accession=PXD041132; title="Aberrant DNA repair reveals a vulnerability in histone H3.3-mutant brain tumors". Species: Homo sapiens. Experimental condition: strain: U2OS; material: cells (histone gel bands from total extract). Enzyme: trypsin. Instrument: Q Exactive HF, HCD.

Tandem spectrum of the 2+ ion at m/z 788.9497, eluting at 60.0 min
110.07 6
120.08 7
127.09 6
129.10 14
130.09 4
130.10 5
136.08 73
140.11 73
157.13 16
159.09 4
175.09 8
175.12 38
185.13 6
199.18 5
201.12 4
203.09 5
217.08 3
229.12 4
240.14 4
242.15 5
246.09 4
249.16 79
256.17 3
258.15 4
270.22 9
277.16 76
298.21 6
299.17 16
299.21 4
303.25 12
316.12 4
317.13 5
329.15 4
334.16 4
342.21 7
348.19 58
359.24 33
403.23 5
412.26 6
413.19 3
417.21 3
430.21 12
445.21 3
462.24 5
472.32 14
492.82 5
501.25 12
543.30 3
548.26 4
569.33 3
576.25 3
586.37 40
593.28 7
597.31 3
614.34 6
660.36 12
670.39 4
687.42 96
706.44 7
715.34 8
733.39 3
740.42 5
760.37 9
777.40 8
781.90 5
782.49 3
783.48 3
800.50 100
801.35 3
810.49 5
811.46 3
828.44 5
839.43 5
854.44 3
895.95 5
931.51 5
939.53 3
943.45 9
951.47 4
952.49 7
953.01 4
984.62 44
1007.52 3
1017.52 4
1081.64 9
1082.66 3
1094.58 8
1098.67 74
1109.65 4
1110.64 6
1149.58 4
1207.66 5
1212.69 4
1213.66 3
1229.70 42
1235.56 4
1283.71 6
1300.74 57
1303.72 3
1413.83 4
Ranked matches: {"YLAMNK(prop)LTNIK(prop)R": 0.90}
Formula: C71H121N19O19S
Monoisotopic mass: 1575.8807 Da
Precursor error: +2.6 ppm
Cleavages seen: 11 of 11
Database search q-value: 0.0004
From protein: Histidine--tRNA ligase, cytoplasmic (HARS1, P12081)
Protein's organism: Homo sapiens
Measured neutral mass: 1575.885 Da
Fragment assignments: immonium Y (136.08), internal LA-CO (157.13), internal AM-CO (175.09), y1 (175.12), internal LA (185.13), internal AM (203.09), internal MN (246.09), a2 (249.16), internal K(prop)L-CO (270.22), b2 (277.16), internal K(prop)L (298.21), internal NK(prop) (299.17), internal AMN (317.13), y2-NH3 (342.21), b3 (348.19), y2 (359.24), internal NK(prop)L (412.26), internal MNK(prop) (430.21), y3 (472.32), y7^2 (492.82), internal AMNK(prop) (501.25), internal MNK(prop)L (543.30), b5-NH3 (576.25), y4 (586.37), b5 (593.28), y5-NH3 (670.39), y5 (687.42), b6-NH3 (760.37), b6 (777.40), y6-H2O (782.49), y6-NH3 (783.48), y6 (800.50), y7 (984.62), y8-NH3 (1081.64), y8 (1098.67), y9-NH3 (1212.69), y9 (1229.70), y10-NH3 (1283.71), y10 (1300.74), y11 (1413.83)